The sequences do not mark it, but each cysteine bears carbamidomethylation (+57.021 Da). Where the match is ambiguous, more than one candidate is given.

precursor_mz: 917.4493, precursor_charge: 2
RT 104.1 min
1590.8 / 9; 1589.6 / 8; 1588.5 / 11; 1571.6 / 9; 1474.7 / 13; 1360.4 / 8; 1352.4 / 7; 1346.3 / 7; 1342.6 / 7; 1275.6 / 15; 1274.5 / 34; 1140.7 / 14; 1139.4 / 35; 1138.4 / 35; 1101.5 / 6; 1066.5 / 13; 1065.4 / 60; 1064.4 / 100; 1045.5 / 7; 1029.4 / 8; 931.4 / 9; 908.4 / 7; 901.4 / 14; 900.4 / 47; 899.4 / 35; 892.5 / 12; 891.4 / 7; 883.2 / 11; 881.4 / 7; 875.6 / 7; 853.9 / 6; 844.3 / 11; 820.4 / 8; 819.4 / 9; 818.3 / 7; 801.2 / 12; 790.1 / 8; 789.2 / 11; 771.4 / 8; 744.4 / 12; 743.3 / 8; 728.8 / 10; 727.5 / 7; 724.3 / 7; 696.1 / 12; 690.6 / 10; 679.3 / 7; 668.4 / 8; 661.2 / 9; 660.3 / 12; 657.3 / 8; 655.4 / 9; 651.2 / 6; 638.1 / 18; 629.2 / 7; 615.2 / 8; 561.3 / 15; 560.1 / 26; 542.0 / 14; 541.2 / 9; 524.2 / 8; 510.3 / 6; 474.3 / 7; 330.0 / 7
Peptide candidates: {"(pyro)-QMSETPLPENHLLDAR": "very likely"}
Mods: cyclisation to pyroglutamate on the N-terminus; Mass error: +6.2 ppm; Intensity explained: 40%; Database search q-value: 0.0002; Protein: Uncharacterized protein YihM (yihM, P32134); Residues the ladder does not order: Q1-S3, E4-T5, P8-N10, H11-L12, L13-D14, A15-R16
Marked peaks: 330.0 b3, 474.3 y4, 542.0 b5-H2O, 560.1 b5, 629.2 a6, 638.1 y11²⁺, 657.3 b6, 679.3 y12-H2O²⁺, 724.3 y6, 908.4 precursor-H2O²⁺, 1064.4 y9, 1065.4 y9 isotope, 1274.5 y11, 1275.6 y11 isotope, 1342.6 b12-H2O, 1360.4 b12, 1571.6 b14-NH3, 1588.5 b14, 1589.6 b14 isotope

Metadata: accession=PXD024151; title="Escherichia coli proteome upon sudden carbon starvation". Source organism: Escherichia coli. The sample: material: cells. Cleavage enzyme: trypsin. Which instrument and fragmentation? LTQ Orbitrap Elite and CID. Low-resolution MS/MS; allow 0.5 m/z on fragment masses.